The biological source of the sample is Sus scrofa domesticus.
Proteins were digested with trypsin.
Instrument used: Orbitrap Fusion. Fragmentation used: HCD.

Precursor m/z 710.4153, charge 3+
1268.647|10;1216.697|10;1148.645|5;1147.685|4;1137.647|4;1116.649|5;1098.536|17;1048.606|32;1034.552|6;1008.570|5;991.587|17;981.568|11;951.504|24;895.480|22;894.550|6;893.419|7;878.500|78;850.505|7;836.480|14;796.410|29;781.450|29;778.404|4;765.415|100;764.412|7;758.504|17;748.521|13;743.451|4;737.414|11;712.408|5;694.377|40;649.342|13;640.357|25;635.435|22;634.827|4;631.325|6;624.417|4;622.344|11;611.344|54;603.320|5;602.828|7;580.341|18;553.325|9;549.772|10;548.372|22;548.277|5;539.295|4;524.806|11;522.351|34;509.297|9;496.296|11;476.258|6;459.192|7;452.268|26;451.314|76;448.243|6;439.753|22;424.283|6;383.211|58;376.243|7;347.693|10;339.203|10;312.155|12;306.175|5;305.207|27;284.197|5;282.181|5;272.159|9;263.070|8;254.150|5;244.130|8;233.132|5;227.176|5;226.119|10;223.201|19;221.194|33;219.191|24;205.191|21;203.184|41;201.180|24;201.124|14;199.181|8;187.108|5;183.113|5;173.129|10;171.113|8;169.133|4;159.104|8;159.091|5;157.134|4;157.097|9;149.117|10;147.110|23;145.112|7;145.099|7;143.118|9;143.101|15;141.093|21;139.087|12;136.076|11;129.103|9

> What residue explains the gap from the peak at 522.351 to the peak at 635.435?
Observed 113.084, residue mass 113.084, matched to leucine or isoleucine (L/I).

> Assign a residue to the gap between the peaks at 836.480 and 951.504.
With a residue mass of 115.027, aspartate (D) matches the gap of 115.024.

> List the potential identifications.
(+304.21)-FTSPVDM(+15.99)LGILLAK(+304.21)
Match probability: 99%

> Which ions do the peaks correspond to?
451.31 [y1] | 522.35 [y2] | 635.44 [y3] | 748.52 [y4] | 553.33 [b2] | 640.36 [b3] | 737.41 [b4] | 836.48 [b5] | 951.50 [b6] | 1098.54 [b7] | 1268.65 [b9] | 622.34 [b3-H2O] | 424.28 [a1]
Probable second peptide in the scan: (+304.21)-FGANAILGVSLAVC(+57.02)K(+304.21), 3+, precursor 710.09. Ions: 509.30 [b2] | 611.34 [y2] | 694.38 [b4] | 765.42 [b5] | 781.45 [y4] | 878.50 [b6] | 981.57 [y6] | 991.59 [b7] | 1048.61 [b8] | 1137.65 [y8]